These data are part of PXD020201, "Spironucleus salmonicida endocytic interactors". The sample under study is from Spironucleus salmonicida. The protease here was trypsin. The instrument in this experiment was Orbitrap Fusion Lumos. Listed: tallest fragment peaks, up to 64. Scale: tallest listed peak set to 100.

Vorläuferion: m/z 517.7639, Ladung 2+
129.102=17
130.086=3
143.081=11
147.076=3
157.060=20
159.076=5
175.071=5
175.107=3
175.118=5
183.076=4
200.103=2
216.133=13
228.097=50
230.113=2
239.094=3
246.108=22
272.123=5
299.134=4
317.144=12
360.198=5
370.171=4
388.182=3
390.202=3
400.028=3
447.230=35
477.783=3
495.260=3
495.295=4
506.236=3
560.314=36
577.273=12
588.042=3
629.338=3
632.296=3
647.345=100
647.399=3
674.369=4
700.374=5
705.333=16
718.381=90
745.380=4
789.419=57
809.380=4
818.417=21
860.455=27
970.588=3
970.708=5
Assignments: 175.118 [y1 +R] | 360.198 [y3 +NA] | 447.230 [y4 +S] | 560.314 [y5 +I] | 647.345 [y6 +S] | 718.381 [y7 +A] | 789.419 [y8 +A] | 860.455 [y9 +A] | 175.071 [b2 +SS] | 246.108 [b3 +A] | 317.144 [b4 +A] | 388.182 [b5 +A] | 629.338 [y6-H2O] | 700.374 [y7-H2O] | 157.060 [b2-H2O] | 228.097 [b3-H2O] | 299.134 [b4-H2O] | 370.171 [b5-H2O] | 147.076 [a2] | 143.081 [internal AA] | 159.076 [internal SA] | 230.113 [internal SAA]
Best hit: SSAAASISNAR
Probability correct: 99%
Also possible: nothing close
Elemental formula: C40H71N15O17 | Monoisotopic mass: 1033.5152 Da | Precursor mass error: -1.9 ppm | Explained intensity: 77% | Bond coverage: 8 of 10 | From protein: Uncharacterized protein (SS50377_14313, V6LM30) | Residues: 182-192 | Taxon: Spironucleus salmonicida | Precursor neutral mass: 1033.513 Da | Order not fixed by the main ion series: N9-A10